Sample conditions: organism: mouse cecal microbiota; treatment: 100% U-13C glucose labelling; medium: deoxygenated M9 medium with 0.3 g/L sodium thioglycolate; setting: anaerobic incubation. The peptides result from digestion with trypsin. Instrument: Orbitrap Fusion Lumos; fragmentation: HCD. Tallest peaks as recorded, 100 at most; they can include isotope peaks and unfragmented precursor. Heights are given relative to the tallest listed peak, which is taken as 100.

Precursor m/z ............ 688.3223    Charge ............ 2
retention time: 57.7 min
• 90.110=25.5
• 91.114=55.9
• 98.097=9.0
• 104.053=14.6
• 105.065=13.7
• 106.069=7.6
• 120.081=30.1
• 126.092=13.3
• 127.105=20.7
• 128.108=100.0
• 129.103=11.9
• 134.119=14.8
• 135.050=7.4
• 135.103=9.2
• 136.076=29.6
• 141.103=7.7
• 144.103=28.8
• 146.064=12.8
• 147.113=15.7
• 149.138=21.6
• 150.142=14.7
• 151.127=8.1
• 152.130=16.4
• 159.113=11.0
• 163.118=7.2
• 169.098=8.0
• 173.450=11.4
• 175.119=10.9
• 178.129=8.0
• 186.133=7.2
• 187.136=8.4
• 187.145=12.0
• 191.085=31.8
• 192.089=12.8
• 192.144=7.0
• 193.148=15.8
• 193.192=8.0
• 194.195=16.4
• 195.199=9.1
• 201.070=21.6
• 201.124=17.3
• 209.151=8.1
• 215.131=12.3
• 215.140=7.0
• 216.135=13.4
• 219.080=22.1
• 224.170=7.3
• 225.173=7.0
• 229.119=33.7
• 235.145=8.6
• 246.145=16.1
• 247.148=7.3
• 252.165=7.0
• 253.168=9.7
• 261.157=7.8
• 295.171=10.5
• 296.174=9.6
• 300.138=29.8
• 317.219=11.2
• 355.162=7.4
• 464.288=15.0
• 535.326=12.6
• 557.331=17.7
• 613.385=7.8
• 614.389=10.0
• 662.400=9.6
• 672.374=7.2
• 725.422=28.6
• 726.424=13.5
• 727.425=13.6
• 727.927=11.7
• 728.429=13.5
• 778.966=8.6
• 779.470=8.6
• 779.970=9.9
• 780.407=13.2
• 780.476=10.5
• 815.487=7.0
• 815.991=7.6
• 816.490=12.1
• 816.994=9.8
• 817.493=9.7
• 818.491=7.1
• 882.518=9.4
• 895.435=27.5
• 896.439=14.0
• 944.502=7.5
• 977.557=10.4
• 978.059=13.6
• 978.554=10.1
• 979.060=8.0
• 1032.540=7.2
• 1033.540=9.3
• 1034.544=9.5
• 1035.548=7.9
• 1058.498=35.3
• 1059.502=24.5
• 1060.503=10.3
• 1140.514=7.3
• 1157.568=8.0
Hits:
* MSVYDNMAFGLK (prob. 99%)
Theoretical neutral mass: 1374.6312 Da | Precursor mass error: -0.8 ppm | Matched intensity: 26% | Neutral mass: 1374.630 Da | Peptide ends: one end was not made by the enzyme | Stretches of unproven order: M1-S2, N6-M7, G10-L11
Fragment matches: 104.053: imm M, 120.081: imm F, 129.103: y1-H2O, 136.076: imm Y, 147.113: y1, 191.085: a2, 201.070: b2-H2O, 219.080: b2, 300.138: b3-H2O, 317.219: y3, 464.288: y4, 535.326: y5, 780.407: y7, 895.435: y8, 896.439: y8 13C, 1058.498: y9, 1059.502: y9 13C, 1060.503: y9 13C2, 1157.568: y10